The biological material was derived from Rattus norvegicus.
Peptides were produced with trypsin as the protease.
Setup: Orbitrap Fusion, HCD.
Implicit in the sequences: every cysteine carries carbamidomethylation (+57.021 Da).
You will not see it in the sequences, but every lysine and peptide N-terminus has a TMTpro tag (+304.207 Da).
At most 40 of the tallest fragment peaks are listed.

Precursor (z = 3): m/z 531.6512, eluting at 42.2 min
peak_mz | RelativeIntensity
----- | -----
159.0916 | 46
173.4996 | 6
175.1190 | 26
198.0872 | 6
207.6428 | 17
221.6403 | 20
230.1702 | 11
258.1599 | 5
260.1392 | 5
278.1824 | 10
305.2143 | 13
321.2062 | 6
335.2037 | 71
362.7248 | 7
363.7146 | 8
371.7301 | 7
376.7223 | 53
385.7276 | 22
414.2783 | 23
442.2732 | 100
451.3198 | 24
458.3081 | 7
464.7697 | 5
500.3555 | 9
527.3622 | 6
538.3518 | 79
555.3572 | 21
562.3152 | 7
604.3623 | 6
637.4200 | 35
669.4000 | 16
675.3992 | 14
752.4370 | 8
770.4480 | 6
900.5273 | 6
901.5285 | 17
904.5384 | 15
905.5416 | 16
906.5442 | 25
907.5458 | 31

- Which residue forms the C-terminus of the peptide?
  Lysine (K).

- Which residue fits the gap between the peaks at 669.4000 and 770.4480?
  The observed gap, 101.0480, agrees with the residue mass of threonine (T), 101.0477.

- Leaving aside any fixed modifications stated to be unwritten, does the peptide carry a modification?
  Modifications to report: none.

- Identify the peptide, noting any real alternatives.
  {"HINTWVSK": "99%"}

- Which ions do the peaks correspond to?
  451.3198: y1; 538.3518: y2; 637.4200: y3; 442.2732: b1; 221.6403: b1++; 555.3572: b2; 278.1824: b2++; 669.4000: b3; 335.2037: b3++; 770.4480: b4; 385.7276: b4++; 906.5442: y5-H2O; 752.4370: b4-H2O; 376.7223: b4-H2O++; 414.2783: a1; 527.3622: a2; 159.0916: imm. W; 305.2143: cleaved tag

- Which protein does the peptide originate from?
  Serpin family B member 9 (Serpinb9, A0A8I6A0T8), residues 153 to 160; the same sequence is also encoded elsewhere (other genes: 1).

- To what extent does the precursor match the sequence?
  Calculation gives m/z 531.6517, hence an error of -0.9 ppm.

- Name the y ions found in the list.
  y1, y2 and y3.

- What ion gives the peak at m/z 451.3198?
  m/z 451.3198 = y1; the last residue (K), charge 1+.